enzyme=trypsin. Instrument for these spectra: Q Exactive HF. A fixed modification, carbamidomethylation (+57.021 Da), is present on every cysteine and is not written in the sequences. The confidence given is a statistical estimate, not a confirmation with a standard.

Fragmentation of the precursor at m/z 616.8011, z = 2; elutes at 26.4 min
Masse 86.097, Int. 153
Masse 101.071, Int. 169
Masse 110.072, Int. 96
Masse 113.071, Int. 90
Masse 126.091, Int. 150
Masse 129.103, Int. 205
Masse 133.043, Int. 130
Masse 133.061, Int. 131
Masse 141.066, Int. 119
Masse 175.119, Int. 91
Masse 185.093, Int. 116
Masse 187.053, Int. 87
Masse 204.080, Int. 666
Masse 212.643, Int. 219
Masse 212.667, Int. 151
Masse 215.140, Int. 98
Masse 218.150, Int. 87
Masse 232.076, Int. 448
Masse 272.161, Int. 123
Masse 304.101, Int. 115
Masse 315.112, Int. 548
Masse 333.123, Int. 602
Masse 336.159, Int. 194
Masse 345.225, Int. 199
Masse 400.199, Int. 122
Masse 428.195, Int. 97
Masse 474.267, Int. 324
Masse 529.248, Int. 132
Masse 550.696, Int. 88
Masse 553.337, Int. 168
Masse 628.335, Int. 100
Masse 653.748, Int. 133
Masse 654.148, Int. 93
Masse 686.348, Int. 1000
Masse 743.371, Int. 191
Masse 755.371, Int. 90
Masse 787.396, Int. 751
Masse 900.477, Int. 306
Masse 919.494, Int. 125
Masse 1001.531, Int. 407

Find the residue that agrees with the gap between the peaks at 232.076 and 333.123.
The observed gap, 101.047, agrees with the residue mass of threonine (T), 101.048.

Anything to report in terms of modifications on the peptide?
Affirmative: acetylation on K9.

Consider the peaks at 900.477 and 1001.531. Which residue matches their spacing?
Subtraction gives 101.054, which matches the residue mass of threonine (T) (101.048).

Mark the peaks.
175.119  y1
345.225  y2
474.267  y3
686.348  y5
787.396  y6
900.477  y7
1001.531  y8
232.076  b2
333.123  b3
315.112  b3-H2O
428.195  b4-H2O
529.248  b5-H2O
133.043  a1
204.080  a2
215.140  internal TI
86.097  imm. L/I
126.091  imm. K(ac)-NH3

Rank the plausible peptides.
CATITPDEK(ac)R (0.99)

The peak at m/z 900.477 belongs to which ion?
The ion y7 gives the peak at m/z 900.477; it corresponds to the last 7 residues (ITPDEKR), charge 1+.

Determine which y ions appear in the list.
y1, y2, y3, y5, y6, y7 and y8.

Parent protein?
Isocitrate dehydrogenase [NADP] cytoplasmic (Idh1, O88844), residues 73 to 82.